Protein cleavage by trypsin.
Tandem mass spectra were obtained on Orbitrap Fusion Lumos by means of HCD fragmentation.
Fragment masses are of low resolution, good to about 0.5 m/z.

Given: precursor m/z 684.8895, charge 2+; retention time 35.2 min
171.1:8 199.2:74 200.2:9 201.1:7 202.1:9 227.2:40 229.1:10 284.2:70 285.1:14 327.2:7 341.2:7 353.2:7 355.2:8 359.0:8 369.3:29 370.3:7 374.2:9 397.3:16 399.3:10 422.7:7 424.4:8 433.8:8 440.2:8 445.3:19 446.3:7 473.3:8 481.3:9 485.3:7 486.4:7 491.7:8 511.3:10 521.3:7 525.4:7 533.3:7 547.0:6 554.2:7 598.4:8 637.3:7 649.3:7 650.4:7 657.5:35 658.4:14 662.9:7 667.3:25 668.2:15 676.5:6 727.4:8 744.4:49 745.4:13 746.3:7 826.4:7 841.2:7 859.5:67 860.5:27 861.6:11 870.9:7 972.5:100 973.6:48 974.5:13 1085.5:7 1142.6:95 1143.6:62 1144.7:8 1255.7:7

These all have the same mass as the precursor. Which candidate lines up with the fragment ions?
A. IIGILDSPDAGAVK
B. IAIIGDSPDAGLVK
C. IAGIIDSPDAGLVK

A, IIGILDSPDAGAVK. Matched b and y ion counts: 13 for A, 2 for B and 3 for C.

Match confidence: firm
Assigned peaks: 199.2 -> a2, 227.2 -> b2, 229.1 -> y2-NH3, 284.2 -> b3, 369.3 -> a4, 374.2 -> y4, 397.3 -> b4, 445.3 -> y5, 446.3 -> y5 isotope, 657.5 -> y7, 658.4 -> y7 isotope, 727.4 -> y8-NH3, 744.4 -> y8, 745.4 -> y8 isotope, 859.5 -> y9, 860.5 -> y9 isotope, 972.5 -> y10, 973.6 -> y10 isotope, 1085.5 -> y11, 1142.6 -> y12, 1143.6 -> y12 isotope, 1255.7 -> y13